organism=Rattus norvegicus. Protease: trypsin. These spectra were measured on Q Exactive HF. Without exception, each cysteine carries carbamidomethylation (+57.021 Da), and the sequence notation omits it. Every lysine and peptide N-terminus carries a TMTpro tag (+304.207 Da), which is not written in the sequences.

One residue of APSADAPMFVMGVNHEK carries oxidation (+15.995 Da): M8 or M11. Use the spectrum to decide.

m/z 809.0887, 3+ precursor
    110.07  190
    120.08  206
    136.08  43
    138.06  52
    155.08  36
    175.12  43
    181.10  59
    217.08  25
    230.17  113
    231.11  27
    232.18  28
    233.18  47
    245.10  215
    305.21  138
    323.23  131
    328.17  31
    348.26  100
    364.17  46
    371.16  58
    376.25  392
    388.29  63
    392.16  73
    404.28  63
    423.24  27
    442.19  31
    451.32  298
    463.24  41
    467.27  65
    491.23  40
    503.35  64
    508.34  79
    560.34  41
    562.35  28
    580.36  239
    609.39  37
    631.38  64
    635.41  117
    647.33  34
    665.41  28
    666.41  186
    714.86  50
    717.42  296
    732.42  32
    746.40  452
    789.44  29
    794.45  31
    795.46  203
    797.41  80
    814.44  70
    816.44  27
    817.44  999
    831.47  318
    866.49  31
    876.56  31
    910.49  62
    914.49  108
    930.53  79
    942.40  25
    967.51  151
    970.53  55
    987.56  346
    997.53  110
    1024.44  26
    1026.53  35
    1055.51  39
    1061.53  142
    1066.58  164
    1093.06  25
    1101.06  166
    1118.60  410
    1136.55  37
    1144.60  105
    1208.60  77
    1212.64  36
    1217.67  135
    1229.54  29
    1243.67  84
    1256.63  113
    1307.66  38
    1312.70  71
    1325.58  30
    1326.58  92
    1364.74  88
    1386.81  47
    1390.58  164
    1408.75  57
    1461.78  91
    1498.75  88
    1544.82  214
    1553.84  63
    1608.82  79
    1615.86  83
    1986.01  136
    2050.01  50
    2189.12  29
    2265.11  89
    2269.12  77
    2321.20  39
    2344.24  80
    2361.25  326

Modification at M8 explains b8 at 1061.53, y7 at 1118.60 and y8 at 1217.67; modification at M11 does not. Assigned site M8: APSADAPM[Oxidation]FVMGVNHEK.

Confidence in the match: very strong, 98%
Fragment assignments:
m/z 451.32: y1
m/z 580.36: y2
m/z 717.42: y3
m/z 831.47: y4
m/z 930.53: y5
m/z 987.56: y6
m/z 1118.60: y7
m/z 1217.67: y8
m/z 1364.74: y9
m/z 1608.82: y11
m/z 2050.01: y16
m/z 376.25: b1
m/z 560.34: b3
m/z 631.38: b4
m/z 746.40: b5
m/z 817.44: b6
m/z 914.49: b7
m/z 1061.53: b8
m/z 1208.60: b9
m/z 1307.66: b10
m/z 562.35: y2-H2O
m/z 814.44: y4-NH3
m/z 970.53: y6-NH3
m/z 1544.82: y11-CH4SO
m/z 1615.86: y12-CH4SO
m/z 1986.01: y16-CH4SO
m/z 997.53: b8-CH4SO
m/z 1144.60: b9-CH4SO
m/z 1243.67: b10-CH4SO
m/z 348.26: a1
m/z 789.44: a6
m/z 245.10: int PM[Oxidation]
m/z 371.16: int PSAD
m/z 392.16: int PM[Oxidation]F
m/z 442.19: int PSADA
m/z 491.23: int PM[Oxidation]FV
m/z 110.07: Imm-H
m/z 120.08: Imm-F
m/z 305.21: intact tag